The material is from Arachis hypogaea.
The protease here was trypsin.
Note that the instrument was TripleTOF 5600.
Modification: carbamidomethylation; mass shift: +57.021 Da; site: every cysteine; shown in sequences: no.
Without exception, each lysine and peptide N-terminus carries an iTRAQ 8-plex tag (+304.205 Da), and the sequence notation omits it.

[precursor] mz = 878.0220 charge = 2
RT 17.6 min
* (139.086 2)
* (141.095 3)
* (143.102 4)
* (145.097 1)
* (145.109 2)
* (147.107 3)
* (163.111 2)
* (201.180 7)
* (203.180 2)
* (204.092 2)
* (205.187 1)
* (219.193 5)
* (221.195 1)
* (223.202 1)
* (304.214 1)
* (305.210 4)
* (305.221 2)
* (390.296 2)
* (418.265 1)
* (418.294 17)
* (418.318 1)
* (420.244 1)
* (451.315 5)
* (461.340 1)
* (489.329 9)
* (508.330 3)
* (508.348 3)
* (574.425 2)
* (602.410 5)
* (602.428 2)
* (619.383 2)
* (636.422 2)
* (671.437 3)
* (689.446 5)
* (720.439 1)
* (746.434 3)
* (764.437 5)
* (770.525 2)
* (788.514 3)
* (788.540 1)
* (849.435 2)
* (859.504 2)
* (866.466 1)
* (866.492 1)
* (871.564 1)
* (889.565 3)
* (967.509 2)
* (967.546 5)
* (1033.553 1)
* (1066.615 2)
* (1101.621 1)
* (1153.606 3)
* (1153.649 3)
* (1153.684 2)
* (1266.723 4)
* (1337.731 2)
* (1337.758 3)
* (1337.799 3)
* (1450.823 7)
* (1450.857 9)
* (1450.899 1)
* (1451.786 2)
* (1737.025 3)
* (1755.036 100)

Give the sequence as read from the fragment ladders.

The precursor m/z of 878.0220 at charge 2+ translates to a neutral mass of 1754.029 Da.

y ladder, starting at 19.018 for water plus a proton, read from the C-terminus:
y1 451.315: +432.297 = K(+304.21)
y2 508.348: +57.033 = G
y 866.492: +358.144 = an unassigned stretch
y 967.546: +101.054 = T
y 1066.615: +99.069 = V
y 1153.649: +87.034 = S
y 1266.723: +113.074 = L/I
y 1337.758: +71.035 = A
Delta mass, final y ion to intact peptide (MH+): 417.28 = L/I with the terminal +304.21

The b ions, taken from the N-terminus, build up from a proton (1.007):
b1 418.294: +417.287 = L/I with the terminal +304.21
b2 489.329: +71.035 = A
b3 602.410: +113.081 = L/I
b4 689.446: +87.036 = S
b5 788.514: +99.068 = V
b6 889.565: +101.051 = T

Sequence with mass gaps: LALSVT[358.144 Da]GK. Read L as L or I.

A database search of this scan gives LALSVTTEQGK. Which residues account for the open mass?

The gap of 358.144 is TEQ, calculated 358.149.
Calculated mass 1754.040 Da; observed 1754.029 Da.

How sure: 0.99
Annotated peaks: 1755.036 [precursor], 418.294 [b1], 489.329 [b2], 451.315 [y1], 602.410 [b3], 967.546 [y6], 689.446 [b4], 305.210 [cleaved tag], 1266.723 [y9], 889.565 [b6], 1337.758 [y10], 671.437 [b4-H2O], 508.348 [y2], 1153.649 [y8], 788.514 [b5], 574.425 [a3], 1066.615 [y7], 390.296 [a1], 619.383 [y3-NH3], 871.564 [b6-H2O], 461.340 [a2], 866.492 [y5]